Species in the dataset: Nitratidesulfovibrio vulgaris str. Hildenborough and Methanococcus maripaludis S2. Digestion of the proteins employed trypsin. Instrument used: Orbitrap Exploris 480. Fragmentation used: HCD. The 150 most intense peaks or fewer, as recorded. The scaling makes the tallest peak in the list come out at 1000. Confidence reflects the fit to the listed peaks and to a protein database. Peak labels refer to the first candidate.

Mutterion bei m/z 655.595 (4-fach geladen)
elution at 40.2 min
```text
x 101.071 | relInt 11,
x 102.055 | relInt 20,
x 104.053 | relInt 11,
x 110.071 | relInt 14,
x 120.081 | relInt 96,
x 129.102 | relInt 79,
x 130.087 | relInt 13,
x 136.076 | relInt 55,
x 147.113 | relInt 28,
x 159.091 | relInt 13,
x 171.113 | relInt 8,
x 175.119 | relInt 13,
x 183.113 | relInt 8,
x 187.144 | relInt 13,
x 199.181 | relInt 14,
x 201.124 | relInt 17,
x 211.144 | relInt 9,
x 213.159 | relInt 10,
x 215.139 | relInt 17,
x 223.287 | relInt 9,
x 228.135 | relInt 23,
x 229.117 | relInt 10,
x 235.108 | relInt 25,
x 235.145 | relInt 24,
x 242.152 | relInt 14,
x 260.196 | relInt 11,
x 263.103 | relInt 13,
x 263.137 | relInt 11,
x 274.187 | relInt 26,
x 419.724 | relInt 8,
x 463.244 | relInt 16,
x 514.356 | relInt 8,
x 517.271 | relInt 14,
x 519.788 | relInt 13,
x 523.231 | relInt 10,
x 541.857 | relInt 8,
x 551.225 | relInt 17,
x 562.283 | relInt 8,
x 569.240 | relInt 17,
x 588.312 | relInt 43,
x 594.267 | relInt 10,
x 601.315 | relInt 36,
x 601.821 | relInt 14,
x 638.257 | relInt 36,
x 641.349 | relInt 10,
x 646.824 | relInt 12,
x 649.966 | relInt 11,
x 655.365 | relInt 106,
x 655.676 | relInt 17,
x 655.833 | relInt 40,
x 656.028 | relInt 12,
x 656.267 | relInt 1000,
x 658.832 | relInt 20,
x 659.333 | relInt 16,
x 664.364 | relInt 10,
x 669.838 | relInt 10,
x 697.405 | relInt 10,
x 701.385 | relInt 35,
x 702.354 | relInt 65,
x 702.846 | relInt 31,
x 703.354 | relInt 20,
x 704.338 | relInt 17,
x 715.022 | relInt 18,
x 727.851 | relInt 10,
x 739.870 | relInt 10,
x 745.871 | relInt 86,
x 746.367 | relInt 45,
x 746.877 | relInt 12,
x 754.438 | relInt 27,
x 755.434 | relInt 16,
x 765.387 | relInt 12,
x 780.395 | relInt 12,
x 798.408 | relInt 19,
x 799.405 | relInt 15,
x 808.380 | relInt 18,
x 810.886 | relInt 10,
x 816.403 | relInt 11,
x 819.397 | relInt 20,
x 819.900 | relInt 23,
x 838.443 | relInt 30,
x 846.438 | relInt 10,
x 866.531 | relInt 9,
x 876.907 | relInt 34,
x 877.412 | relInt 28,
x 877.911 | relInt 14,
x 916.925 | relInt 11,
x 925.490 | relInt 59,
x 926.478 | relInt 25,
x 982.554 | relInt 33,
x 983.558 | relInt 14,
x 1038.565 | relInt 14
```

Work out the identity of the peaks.
175.119 -> y1, 274.187 -> y2, 517.271 -> y4, 588.312 -> y5, 701.385 -> y6, 838.443 -> y7, 419.724 -> y7 2+, 925.490 -> y8, 463.244 -> y8 2+, 1038.565 -> y9, 519.788 -> y9 2+, 601.315 -> y10 2+, 658.832 -> y11 2+, 702.354 -> y12 2+, 745.871 -> y13 2+, 819.397 -> y14 2+, 876.907 -> y15 2+, 228.135 -> b2, 754.438 -> b7, 982.554 -> b9, 810.886 -> y14-NH3 2+, 171.113 -> internal GI, 183.113 -> internal LS-H2O, 201.124 -> internal LS, 229.117 -> internal ID, 235.108 -> internal FS, 263.103 -> internal DF, 102.055 -> imm. E, 110.071 -> imm. H, 120.081 -> imm. F, 136.076 -> imm. Y, 601.821 -> y10 2+ M+1, 659.333 -> y11 2+ M+1, 746.367 -> y13 2+ M+1, 819.900 -> y14 2+ M+1, 877.412 -> y15 2+ M+1, 877.911 -> y15 2+ M+2, 983.558 -> b9 M+1

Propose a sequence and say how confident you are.
INVKLEGIDFSSDYLSHIANEVR
Conf.: high, 99%